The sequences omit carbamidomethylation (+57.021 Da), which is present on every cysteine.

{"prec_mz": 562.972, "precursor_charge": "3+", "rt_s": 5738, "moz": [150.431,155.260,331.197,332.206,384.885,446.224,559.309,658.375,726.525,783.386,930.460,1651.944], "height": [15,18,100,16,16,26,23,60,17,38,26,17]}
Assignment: VPELESQFVVIDPSK, probability 90%
Molecular formula: C77H123N17O25; Monoisotopic mass: 1685.8876 Da; Organism: Ramazzottius varieornatus; Order taken from the database: V1-Q7, P13-K15
Fragment annotation: 331.197 (y3), 446.224 (y4), 559.309 (y5), 658.375 (y6), 783.386 (b7), 930.460 (b8)

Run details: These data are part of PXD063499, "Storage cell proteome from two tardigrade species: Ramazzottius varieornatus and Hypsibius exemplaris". The study covers Ramazzottius varieornatus and Hypsibius exemplaris. Conditions of this sample: material: storage cells; treatment: starved 48 h. Enzyme: trypsin. Acquired on Orbitrap Exploris 480 with HCD.